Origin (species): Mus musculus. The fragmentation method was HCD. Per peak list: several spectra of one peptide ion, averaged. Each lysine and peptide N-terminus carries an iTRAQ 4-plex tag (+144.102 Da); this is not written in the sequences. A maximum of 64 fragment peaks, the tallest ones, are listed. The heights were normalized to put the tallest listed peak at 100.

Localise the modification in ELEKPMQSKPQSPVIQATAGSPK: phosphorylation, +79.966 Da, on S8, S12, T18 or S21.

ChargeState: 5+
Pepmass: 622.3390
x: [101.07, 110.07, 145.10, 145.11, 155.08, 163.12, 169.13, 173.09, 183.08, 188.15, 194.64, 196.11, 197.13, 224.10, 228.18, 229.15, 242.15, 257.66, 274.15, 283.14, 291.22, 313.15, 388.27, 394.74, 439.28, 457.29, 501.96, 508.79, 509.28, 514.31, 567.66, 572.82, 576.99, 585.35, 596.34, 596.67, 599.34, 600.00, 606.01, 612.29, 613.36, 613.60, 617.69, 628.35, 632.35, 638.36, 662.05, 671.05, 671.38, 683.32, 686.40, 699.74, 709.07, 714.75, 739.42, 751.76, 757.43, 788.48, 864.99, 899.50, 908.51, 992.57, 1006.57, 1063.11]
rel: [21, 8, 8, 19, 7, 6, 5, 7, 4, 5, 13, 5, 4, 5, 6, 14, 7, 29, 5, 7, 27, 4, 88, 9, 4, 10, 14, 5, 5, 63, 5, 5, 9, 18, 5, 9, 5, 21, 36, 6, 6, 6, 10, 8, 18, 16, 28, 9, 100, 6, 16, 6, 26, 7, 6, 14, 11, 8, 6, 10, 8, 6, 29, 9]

S21 is the modified position, so the peptide reads ELEKPMQSKPQSPVIQATAGS[Phospho]PK. Ion evidence (y4 at 612.29 and y5 at 683.32) fits S21, not T18. A fit to b12^3 at 606.01, b14^3 at 671.38 and b14^2 at 1006.57 is obtained with S21 and not with S12. What is seen for b12^3 at 606.01, b14^3 at 671.38 and b14^2 at 1006.57 fits S21 and does not fit S8.

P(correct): 99%
Assigned peaks: 101.07 imm. Q | 145.10 int. AT-CO | 145.11 whole tag | 155.08 int. AT-H2O | 169.13 int. PV-CO | 173.09 int. AT | 194.64 y2^2 | 197.13 int. PV | 229.15 y3-H3PO4^2 | 242.15 int. IQ | 257.66 y4-H3PO4^2 | 274.15 b1 | 291.22 y1 | 313.15 int. PQS | 388.27 y2 | 394.74 b4^2 | 457.29 y3-H3PO4 | 501.96 b9^3 | 508.79 b6^2 | 509.28 b6^2+i | 514.31 y4-H3PO4 | 572.82 b7^2 | 576.99 b11^3 | 585.35 y5-H3PO4 | 606.01 b12^3 | 612.29 y4 | 638.36 b13^3 | 671.38 b14^3 | 683.32 y5 | 686.40 y6-H3PO4 | 709.07 b15^3 | 751.76 b16^3 | 757.43 y7-H3PO4 | 788.48 b4 | 864.99 b11^2 | 899.50 b12-H2O^2 | 908.51 b12^2 | 1006.57 b14^2 | 1063.11 b15^2